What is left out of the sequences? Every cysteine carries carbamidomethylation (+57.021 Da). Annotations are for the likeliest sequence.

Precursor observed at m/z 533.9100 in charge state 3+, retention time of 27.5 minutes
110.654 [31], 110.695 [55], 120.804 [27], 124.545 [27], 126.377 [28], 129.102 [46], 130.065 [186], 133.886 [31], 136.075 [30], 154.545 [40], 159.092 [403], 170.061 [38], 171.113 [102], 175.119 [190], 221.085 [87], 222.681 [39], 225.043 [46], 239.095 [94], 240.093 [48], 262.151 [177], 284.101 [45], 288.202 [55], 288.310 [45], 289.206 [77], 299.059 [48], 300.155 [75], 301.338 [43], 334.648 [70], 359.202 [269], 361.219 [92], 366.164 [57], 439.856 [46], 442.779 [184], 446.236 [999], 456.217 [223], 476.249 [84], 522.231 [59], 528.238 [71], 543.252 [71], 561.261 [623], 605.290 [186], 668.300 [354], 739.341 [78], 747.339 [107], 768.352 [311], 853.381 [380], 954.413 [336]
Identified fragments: 175.119: y1 | 262.151: y2 | 359.202: y3 | 446.236: y4 | 561.261: y5 | 747.339: y6 | 456.217: b4 | 668.300: b6 | 334.648: b6(2+) | 739.341: b7 | 853.381: b8 | 543.252: y5-H2O | 528.238: precursor-NH3(3+) | 159.092: Imm-W
Best hit: SPRDPDANWDSPSR, probability 99%
Modified residues: none
Monoisotopic mass: 1598.7073 Da
Precursor mass error: +0.5 ppm
Matched intensity: 60%
Source protein: AF4/FMR2 family member 4 (AFF4, Q9UHB7)
Residues: 212-225
Protein's organism: Homo sapiens
Precursor neutral mass: 1598.708 Da
Order taken from the database: S1-D4, P5-D6

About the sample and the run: The sample under study is from Homo sapiens. The sample was digested using trypsin. Dissociation method: HCD.